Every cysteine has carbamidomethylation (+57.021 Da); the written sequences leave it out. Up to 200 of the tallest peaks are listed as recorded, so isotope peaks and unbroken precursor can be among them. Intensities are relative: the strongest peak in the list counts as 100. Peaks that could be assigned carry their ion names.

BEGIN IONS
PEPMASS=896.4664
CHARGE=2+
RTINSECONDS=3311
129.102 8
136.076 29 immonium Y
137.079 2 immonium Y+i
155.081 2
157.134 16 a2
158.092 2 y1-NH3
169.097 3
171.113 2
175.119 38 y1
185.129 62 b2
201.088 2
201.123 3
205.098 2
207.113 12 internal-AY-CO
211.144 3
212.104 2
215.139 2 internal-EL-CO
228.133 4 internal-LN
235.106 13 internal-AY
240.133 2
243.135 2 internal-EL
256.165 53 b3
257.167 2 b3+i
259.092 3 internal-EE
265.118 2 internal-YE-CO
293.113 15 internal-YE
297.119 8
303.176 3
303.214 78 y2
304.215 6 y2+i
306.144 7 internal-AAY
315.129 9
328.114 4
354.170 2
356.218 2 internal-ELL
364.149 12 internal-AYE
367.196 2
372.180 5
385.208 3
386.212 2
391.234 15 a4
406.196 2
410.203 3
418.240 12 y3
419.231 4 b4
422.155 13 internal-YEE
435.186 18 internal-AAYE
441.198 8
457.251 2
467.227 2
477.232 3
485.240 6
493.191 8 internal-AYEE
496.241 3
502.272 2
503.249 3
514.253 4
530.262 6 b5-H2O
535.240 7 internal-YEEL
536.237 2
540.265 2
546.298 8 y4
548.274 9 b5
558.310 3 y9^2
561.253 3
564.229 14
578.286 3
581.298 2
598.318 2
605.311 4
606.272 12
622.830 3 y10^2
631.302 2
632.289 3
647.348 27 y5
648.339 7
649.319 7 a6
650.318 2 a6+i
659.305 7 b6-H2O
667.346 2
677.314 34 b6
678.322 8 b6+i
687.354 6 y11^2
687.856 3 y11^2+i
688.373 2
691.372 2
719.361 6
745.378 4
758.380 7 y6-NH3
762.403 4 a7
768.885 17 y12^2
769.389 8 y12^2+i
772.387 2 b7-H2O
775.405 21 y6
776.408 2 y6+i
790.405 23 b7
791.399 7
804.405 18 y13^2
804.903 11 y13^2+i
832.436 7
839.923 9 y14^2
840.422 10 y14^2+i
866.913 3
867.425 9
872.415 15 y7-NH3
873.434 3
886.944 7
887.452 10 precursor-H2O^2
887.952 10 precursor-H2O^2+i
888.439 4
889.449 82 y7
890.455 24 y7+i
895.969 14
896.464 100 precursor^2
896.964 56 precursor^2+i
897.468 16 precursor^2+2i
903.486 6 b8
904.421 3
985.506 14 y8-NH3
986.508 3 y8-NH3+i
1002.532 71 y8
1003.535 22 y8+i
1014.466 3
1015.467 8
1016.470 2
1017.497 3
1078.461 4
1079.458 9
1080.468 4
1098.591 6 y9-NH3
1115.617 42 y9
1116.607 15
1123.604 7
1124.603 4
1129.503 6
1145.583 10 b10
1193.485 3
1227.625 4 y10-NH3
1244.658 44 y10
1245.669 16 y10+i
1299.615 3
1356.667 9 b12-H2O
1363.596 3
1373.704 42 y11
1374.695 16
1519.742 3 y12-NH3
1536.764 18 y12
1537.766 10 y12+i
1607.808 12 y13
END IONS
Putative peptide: IAAYEELLNQTQDKR (very high)
Elemental formula: C77H126N22O27; Mass error: +1.1 ppm; Intensity explained: 81%; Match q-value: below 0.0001; From protein: Energy-dependent translational throttle protein EttA (mac1, Q1DEU5); Protein positions: 293-307; Organism: Myxococcus xanthus

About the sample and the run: This sample is of Myxococcus xanthus DK 1622 origin. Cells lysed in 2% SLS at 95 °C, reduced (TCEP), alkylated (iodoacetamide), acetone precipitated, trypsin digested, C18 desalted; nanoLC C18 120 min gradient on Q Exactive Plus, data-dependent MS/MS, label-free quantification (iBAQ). The protein sample was treated with trypsin for digestion.